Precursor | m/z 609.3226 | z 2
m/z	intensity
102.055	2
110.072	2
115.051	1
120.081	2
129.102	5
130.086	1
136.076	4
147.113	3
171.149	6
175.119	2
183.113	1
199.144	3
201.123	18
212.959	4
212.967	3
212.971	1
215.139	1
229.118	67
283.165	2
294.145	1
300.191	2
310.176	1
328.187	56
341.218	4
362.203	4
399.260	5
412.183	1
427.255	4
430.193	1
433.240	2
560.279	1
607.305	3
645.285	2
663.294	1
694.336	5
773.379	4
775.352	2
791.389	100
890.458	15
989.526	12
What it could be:
- VEVVPSSSASQK - confident, 99%
PTMs: none; Molecular formula: C51H88N14O20; Calculated monoisotopic mass: 1216.6299 Da; Mass error: +0.6 ppm; Intensity explained: 90%; Measured neutral mass: 1216.631 Da
Ions assigned:
  791.389 y8
  229.118 b2
  328.187 b3
  201.123 a2
  890.458 y9
  989.526 y10
  171.149 int. VV-CO
  129.102 y1-H2O
  399.260 a4
  694.336 y7
  427.255 b4
  773.379 y8-H2O
  362.203 y3
  147.113 y1
  199.144 int. VV
  607.305 y6
  102.055 Imm-E
  433.240 y4
  300.191 a3
  310.176 b3-H2O
  430.193 int. PSSSA
  130.086 y1-NH3

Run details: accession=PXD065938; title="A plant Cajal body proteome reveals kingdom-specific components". Sample: Nicotiana benthamiana. Sample details: material: leaf; extract: streptavidin-enriched biotinylated proteins; treatment: biotin labelling; method: Q Exactive HF, top7; pooled peak list. Protease used: trypsin. Note that fragments of known charge are reported as if singly charged.